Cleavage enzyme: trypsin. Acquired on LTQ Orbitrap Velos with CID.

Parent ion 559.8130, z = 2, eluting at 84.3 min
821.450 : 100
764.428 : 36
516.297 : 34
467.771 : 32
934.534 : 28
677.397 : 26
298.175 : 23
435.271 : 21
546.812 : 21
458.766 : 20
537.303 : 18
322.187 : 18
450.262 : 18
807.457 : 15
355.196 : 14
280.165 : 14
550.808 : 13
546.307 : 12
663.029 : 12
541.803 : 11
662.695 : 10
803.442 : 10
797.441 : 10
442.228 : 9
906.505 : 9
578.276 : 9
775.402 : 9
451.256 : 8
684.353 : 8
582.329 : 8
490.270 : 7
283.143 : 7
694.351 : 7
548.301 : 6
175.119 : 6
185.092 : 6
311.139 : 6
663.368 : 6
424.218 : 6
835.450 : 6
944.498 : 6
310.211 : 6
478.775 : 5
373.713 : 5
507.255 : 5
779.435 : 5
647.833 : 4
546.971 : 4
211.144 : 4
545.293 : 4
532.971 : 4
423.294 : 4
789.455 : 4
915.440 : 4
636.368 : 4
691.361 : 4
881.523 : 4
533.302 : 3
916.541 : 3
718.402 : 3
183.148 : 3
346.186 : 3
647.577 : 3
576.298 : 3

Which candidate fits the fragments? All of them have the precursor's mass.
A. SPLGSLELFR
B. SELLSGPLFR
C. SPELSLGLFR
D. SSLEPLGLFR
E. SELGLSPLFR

A

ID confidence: 0.99
Fragment ions: 175.12 = y1, 183.15 = internal-PL-CO, 185.09 = b2, 211.14 = internal-PL, 280.17 = b3-H2O, 298.18 = b3, 322.19 = y2, 355.20 = b4, 373.71 = y6-H2O^2, 424.22 = b5-H2O, 435.27 = y3, 442.23 = b5, 458.77 = y8-H2O^2, 467.77 = y8^2, 516.30 = y9^2, 537.30 = b6-H2O, 546.31 = y4-H2O, 550.81 = prec-H2O^2, 677.40 = y5, 684.35 = b7, 764.43 = y6, 779.44 = b8-H2O, 797.44 = b8, 803.44 = y7-H2O, 821.45 = y7, 934.53 = y8, 944.50 = b9